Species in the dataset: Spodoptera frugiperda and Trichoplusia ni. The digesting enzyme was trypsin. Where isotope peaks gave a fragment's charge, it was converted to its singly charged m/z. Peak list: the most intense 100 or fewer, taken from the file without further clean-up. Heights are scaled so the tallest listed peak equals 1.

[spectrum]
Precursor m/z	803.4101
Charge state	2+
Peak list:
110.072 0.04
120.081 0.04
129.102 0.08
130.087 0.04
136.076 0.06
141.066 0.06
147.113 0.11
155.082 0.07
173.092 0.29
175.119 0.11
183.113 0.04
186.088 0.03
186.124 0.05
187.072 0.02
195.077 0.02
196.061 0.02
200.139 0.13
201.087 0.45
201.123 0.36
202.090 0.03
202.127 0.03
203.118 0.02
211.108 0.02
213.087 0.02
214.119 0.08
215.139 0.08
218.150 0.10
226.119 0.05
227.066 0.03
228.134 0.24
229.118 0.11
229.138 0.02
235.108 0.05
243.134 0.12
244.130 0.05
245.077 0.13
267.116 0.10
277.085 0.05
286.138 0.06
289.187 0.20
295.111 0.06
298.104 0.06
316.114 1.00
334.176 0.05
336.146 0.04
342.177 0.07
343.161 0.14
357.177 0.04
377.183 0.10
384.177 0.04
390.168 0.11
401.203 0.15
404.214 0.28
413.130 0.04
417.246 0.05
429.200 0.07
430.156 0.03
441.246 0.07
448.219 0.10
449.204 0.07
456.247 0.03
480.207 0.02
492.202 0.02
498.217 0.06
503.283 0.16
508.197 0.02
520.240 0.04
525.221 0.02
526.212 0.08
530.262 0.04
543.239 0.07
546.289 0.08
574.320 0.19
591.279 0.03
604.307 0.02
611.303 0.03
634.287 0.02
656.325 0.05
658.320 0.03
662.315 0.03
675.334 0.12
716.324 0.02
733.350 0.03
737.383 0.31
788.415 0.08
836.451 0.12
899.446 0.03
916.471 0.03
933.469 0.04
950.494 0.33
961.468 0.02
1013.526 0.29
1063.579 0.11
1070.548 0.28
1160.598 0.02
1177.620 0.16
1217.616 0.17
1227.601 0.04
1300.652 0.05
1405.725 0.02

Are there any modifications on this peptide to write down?
No modifications to list.

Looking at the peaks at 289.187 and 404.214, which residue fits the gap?
Observed difference: 115.027. Matching residue: aspartate (D). Residue mass: 115.027.

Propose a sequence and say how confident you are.
AEDININVYAVDAAK, probability 99%

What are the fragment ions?
- 147.113: y1
- 218.150: y2
- 289.187: y3
- 404.214: y4
- 503.283: y5
- 574.320: y6
- 737.383: y7
- 836.451: y8
- 950.494: y9
- 1063.579: y10
- 1177.620: y11
- 1405.725: y13
- 201.087: b2
- 316.114: b3
- 429.200: b4
- 543.239: b5
- 656.325: b6
- 129.102: y1-H2O
- 130.087: y1-NH3
- 200.139: y2-H2O
- 201.123: y2-NH3
- 933.469: y9-NH3
- 1160.598: y11-NH3
- 298.104: b3-H2O
- 526.212: b5-NH3
- 173.092: a2
- 401.203: a4
- 186.124: NV-CO internal
- 187.072: DA internal
- 214.119: NV internal
- 227.066: ED-H2O internal
- 228.134: IN internal
- 229.118: DI internal
- 235.108: YA internal
- 245.077: ED internal
- 286.138: AVD internal
- 334.176: VYA internal
- 342.177: NIN internal
- 343.161: DIN internal
- 357.177: AVDA internal
- 377.183: NVY internal
- 441.246: NINV internal
- 448.219: NVYA internal
- 449.204: YAVD internal
- 456.247: DINI internal
- 136.076: imm Y
- 202.090: b2 M+1
- 202.127: y2-NH3 M+1
- 229.138: IN internal M+1

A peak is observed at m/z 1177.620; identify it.
Peak at m/z 1177.620, assigned y11: the last 11 residues (NINVYAVDAAK), charge 1+.